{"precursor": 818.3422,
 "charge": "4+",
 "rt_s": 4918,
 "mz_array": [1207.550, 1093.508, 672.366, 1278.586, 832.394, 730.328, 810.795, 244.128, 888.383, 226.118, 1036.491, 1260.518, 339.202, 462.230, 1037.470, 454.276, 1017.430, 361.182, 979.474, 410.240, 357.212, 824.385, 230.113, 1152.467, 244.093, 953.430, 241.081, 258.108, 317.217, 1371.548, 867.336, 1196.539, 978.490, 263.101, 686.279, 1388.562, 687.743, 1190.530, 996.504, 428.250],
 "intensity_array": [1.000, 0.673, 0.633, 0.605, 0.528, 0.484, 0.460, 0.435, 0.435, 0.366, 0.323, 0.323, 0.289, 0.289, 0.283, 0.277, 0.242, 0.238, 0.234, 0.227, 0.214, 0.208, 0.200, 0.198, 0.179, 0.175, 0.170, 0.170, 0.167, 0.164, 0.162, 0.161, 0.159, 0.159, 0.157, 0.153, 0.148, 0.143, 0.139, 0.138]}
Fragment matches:
m/z 317.22: y3
m/z 454.28: y4
m/z 888.38: y8
m/z 1017.43: y9
m/z 1260.52: y11
m/z 1388.56: y12
m/z 258.11: b2
m/z 824.39: y8-CH4SO
m/z 953.43: y9-CH4SO
m/z 1371.55: y12-NH3
m/z 686.28: y12-NH3++
m/z 241.08: b2-NH3
m/z 687.74: b12-H2O++
m/z 230.11: a2
m/z 244.09: internal AGD
Top hit: QEFDTM[Oxidation]EDHAGDYTLLQDQEGDM[Oxidation]DHGLK - 90%
Explained intensity: 27%
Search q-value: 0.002

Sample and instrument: The biological material was derived from Mus musculus. Whole brain lysed in RIPA, reduced, alkylated, chloroform/methanol precipitated, LysC/trypsin digested, C18 desalted; nanoLC (nanoACQUITY C18, 180 min gradient) on Q Exactive Plus, data-dependent top-20 HCD, label-free quantification. Sample details: material: whole brain; genotype: wild type (Grb2 fl/fl control). The proteins were cleaved with trypsin. Spectra from Q Exactive Plus, fragmentation method HCD.